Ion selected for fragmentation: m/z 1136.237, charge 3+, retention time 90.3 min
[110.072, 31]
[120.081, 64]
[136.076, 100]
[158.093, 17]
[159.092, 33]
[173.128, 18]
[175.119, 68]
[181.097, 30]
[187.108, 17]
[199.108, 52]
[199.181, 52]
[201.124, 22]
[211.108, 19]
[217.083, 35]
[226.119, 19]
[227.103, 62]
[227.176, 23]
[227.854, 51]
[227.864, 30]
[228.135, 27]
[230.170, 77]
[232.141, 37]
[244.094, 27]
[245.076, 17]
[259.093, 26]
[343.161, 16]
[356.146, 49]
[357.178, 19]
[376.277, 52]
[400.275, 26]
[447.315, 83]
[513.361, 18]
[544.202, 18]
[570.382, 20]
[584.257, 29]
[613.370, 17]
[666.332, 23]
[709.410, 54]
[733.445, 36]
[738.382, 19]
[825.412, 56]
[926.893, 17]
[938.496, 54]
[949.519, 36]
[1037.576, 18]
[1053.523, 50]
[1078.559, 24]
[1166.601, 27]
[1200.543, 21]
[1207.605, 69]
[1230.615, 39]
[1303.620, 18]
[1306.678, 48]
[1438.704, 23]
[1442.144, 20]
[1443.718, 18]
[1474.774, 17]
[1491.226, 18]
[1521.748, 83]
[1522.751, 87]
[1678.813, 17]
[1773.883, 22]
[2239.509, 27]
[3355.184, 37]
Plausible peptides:
1. ILNEVQDRFDVNISELPEEIDLSTYIEGR (90%)
PTMs: none
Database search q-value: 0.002
From protein: ATP-dependent RNA helicase WM6 (Hel25E, Q27268)
Location: 396-424
Species: Drosophila melanogaster
Measured neutral mass: 3405.689 Da
Order not shown by the fragments: N3-D10, V11-N12, I13-L16, P17-E19, T24-I26
Fragment assignments: imm(F) (120.081), imm(Y) (136.076), y_1-17 (158.093), y_1 (175.119), y_3^2 (181.097), a_2 (199.181), b_2 (227.176), y_2 (232.141), int NEV (343.161), int PEE (356.146), int LNE (357.178), int PEEID (584.257), y_6 (738.382), y_7 (825.412), y_8 (938.496), y_9 (1053.523), y_10 (1166.601), b_10 (1230.615), b_12 (1443.718), y_13 (1521.748), y_13+i (1522.751)

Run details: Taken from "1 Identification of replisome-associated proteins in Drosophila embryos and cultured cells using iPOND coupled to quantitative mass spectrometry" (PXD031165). The sample material stems from Drosophila melanogaster. The digesting enzyme was trypsin. Tandem mass spectra were obtained by HCD.